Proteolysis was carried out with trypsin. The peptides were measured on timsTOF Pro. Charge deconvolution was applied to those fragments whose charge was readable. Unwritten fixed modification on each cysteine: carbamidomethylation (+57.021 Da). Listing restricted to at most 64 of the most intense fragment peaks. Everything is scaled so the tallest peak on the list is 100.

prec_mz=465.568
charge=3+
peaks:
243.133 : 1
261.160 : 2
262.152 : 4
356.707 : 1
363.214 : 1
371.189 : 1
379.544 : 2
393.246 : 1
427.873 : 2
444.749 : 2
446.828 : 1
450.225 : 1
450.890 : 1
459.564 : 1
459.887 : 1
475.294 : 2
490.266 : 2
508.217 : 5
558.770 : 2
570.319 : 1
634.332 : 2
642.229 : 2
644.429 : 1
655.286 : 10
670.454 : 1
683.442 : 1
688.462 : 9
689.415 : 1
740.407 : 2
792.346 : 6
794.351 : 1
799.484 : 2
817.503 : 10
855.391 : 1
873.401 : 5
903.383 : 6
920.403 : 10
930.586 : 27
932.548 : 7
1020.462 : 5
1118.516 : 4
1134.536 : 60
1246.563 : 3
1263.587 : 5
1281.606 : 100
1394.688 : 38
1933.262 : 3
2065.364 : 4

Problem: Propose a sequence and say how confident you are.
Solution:
1) IFK(hib)QHFMDSR - 90%

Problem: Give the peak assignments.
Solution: 261.160 [b2+]; 262.152 [y2+]; 427.873 [y9+++]; 459.564 [p-H2O+++]; 459.887 [p-NH3+++]; 475.294 [b3+]; 490.266 [FK(hib)Q internal]; 508.217 [y4+]; 655.286 [y5+]; 740.407 [b5+]; 792.346 [y6+]; 903.383 [y7-NH3+]; 920.403 [y7+]; 1134.536 [y8+]; 1263.587 [y9-H2O+]; 1281.606 [y9+]; 1394.688 [p+]